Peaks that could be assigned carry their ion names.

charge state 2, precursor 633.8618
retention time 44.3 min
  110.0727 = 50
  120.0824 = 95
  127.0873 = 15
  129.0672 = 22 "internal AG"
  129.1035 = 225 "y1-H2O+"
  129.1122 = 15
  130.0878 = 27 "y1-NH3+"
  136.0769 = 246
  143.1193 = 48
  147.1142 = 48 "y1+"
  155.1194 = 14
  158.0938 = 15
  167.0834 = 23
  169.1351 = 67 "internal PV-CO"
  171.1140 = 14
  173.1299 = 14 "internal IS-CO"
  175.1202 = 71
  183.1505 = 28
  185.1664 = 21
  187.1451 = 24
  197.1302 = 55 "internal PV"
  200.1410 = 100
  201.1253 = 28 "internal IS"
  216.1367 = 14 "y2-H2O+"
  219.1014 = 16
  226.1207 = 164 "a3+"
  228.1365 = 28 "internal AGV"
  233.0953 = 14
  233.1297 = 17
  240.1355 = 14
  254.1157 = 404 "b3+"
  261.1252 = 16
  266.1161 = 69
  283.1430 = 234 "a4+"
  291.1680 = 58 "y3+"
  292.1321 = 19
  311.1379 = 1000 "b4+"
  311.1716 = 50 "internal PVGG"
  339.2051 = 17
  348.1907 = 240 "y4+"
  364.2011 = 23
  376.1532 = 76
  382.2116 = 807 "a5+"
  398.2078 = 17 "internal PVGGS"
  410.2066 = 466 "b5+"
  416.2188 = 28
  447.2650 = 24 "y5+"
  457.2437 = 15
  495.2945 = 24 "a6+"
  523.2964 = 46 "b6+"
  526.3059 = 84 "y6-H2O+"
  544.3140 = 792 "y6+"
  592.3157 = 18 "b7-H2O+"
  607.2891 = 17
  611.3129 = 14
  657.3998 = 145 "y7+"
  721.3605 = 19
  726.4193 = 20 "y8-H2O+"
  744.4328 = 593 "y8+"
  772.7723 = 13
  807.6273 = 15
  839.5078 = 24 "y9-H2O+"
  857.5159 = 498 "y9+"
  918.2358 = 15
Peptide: [Gln->pyro-Glu]-QAAGVISLPVGGSK - 0.99
Chemical formula: C56H95N15O18 | Calculated monoisotopic mass: 1265.6980 Da | Precursor mass error: +8.8 ppm | Explained intensity: 84% | Neutral mass: 1265.709 Da | Residues whose order the peaks leave open: Q1-A3, G12-S13

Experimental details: The sample under study is from Homo sapiens. Digested with trypsin. Fragmented by HCD.